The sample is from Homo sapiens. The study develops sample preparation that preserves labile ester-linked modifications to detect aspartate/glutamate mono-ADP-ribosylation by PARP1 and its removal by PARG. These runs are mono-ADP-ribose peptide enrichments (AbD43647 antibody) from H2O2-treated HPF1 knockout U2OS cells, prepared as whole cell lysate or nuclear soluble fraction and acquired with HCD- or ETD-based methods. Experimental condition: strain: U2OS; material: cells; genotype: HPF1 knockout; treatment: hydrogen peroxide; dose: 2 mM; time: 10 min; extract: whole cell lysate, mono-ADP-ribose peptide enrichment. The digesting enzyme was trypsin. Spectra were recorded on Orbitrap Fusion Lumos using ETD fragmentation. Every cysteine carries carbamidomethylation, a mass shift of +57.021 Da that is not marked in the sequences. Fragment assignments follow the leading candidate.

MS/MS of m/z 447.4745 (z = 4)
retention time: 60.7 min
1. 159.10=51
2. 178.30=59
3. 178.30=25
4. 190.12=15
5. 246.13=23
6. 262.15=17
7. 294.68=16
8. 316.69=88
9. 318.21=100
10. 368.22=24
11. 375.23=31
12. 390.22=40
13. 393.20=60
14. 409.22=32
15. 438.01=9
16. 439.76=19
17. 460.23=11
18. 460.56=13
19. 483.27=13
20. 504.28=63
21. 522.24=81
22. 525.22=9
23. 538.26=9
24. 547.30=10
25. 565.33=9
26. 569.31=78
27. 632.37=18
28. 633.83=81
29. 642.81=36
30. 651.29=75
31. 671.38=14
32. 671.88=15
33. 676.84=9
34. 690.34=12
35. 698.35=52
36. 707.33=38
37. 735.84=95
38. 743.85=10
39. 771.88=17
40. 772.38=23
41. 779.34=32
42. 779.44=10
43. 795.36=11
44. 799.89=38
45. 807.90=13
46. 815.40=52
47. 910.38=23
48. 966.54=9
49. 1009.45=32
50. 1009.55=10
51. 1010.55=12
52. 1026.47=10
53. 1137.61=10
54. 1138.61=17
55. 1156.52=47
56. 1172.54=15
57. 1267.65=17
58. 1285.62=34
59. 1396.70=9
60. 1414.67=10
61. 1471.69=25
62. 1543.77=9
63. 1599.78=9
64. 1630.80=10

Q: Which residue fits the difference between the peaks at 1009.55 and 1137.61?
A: The gap equals 128.06 and corresponds to glutamine (Q), which has a residue mass of 128.06.

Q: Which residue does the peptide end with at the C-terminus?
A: R (arginine).

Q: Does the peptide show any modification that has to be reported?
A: No modifications to list.

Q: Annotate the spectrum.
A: 262.15 [y2 +SR] | 409.22 [y3 +F] | 538.26 [y4 +E] | 795.36 [y6 +QE] | 1172.54 [y9 +FVM] | 159.10 [z1 +R] | 246.13 [z2 +S] | 393.20 [z3 +F] | 522.24 [z4 +E] | 651.29 [z5 +E] | 779.34 [z6 +Q] | 910.38 [z7 +M] | 1009.45 [z8 +V] | 1156.52 [z9 +F] | 642.81 [z10²⁺ +K] | 707.33 [z11²⁺ +E] | 735.84 [z12²⁺ +G] | 799.89 [z13²⁺ +K] | 190.12 [c2 +TA] | 318.21 [c3 +K] | 375.23 [c4 +G] | 504.28 [c5 +E] | 632.37 [c6 +K] | 316.69 [c6²⁺] | 779.44 [c7 +F] | 390.22 [c7²⁺] | 439.76 [c8²⁺ +V] | 1009.55 [c9 +M] | 1137.61 [c10 +Q] | 569.31 [c10²⁺] | 633.83 [c11²⁺ +E] | 698.35 [c12²⁺ +E] | 771.88 [c13²⁺ +F] | 815.40 [c14²⁺ +S] | 1285.62 [z10+H] | 1414.67 [z11+H] | 1471.69 [z12+H] | 1599.78 [z13+H] | 772.38 [c13²⁺+i] | 1010.55 [c9+i]

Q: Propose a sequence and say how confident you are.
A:
1) TAKGEKFVMQEEFSR [high]

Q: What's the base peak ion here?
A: The annotation at m/z 318.21 is c3, which stands for the first 3 residues (TAK), charge 1+.